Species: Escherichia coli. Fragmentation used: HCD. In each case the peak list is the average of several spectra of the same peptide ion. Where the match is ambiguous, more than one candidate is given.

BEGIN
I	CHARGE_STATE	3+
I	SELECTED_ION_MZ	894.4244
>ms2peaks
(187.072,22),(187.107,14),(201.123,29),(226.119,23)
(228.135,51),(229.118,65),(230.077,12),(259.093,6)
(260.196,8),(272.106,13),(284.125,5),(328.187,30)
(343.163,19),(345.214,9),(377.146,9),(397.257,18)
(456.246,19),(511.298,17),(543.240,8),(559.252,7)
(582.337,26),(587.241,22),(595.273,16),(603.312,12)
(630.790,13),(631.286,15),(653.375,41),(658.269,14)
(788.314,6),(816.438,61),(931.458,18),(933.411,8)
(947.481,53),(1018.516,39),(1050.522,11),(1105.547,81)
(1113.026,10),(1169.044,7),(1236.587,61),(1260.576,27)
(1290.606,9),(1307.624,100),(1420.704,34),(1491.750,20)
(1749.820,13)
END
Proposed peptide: LDVQFDN(deam)VEEAIAMSAMYAANHLK - very high
Modified residues: deamidation on N7 | Elemental formula: C117H181N29O39S2 | Calculated mass: 2680.2513 Da | Bond coverage: 18 of 23 | Species: Escherichia coli
Labelled peaks: [(201.12, "a2"), (228.14, "int VQ"), (229.12, "b2"), (259.09, "int EE"), (260.20, "y2"), (328.19, "b3"), (343.16, "int DVQ"), (397.26, "y3"), (456.25, "b4"), (511.30, "y4"), (582.34, "y5"), (603.31, "b5"), (653.38, "y6"), (816.44, "y7"), (947.48, "y8"), (1018.52, "y9"), (1105.55, "y10"), (1169.04, "y21-NH3++"), (1236.59, "y11"), (1290.61, "y12-NH3"), (1307.62, "y12"), (1420.70, "y13"), (1491.75, "y14"), (1749.82, "y16")]